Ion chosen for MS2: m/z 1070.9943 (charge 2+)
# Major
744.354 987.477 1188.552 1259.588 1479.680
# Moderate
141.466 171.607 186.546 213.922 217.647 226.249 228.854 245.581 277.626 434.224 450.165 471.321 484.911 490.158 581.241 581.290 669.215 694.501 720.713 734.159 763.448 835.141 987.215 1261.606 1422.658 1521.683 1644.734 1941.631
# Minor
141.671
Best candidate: IVDNGYGYASNGSVYFDTAK
How sure: probable, 90%
Modifications: none | Formula: C96H137N23O33 | Theoretical neutral mass: 2139.9749 Da | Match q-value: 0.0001 | Protein: Cysteine--tRNA ligase, cytoplasmic (Cars1, Q9ER72) | Position in protein: 338-357 | Organism: Mus musculus | Observed mass: 2139.974 Da
Fragment annotation:
y4+ 434.224
internal DNGY 450.165
y5+ 581.290
y6+ 744.354
y9+ 987.477
y11+ 1188.552
y12+ 1259.588
y13+ 1422.658
y14+ 1479.680

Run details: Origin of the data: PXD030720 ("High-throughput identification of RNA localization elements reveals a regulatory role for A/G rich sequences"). In terms of species, the sample is from Mus musculus. The peptides come from proteins digested with trypsin. Instrument: Q Exactive HF. These are deconvoluted peaks, so an ion of higher charge, the precursor included, can appear at its 1+ m/z.